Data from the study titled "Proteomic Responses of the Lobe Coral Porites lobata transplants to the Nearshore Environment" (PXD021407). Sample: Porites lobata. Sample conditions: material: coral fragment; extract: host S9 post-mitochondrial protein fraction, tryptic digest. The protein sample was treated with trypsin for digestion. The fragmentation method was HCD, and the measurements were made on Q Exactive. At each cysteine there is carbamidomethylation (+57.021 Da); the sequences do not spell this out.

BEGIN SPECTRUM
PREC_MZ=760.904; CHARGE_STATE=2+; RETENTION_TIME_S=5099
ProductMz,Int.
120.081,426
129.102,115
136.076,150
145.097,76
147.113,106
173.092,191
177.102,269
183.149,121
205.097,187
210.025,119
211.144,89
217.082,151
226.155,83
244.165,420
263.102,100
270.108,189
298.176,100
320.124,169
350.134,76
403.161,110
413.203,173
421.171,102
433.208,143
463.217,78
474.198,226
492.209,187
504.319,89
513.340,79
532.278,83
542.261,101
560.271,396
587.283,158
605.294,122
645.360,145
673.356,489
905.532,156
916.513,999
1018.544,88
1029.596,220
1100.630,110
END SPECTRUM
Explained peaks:
  120.081 immonium F
  129.102 y1-H2O
  145.097 internal TA-CO
  147.113 y1
  173.092 internal TA
  177.102 a2
  183.149 internal LP-CO
  205.097 b2
  211.144 internal LP
  217.082 internal DT
  226.155 y2-H2O
  244.165 y2
  263.102 internal FD
  298.176 internal PIS
  320.124 b3
  350.134 internal SDF
  403.161 b4-H2O
  413.203 internal PISD
  421.171 b4
  463.217 internal ISDF
  474.198 b5-H2O
  492.209 b5
  504.319 y4
  560.271 internal PISDF
  587.283 b6-H2O
  605.294 b6
  673.356 internal PISDFI
  916.513 y8
  1029.596 y9
  1100.630 y10
Proposed sequence: GFDTALPISDFIPK, 0.99
Share of listed intensity explained: 83%
Species: Porites lobata
Observed mass: 1519.793 Da
Order not fixed by the main ion series: G1-F2, P7-D10, F11-I12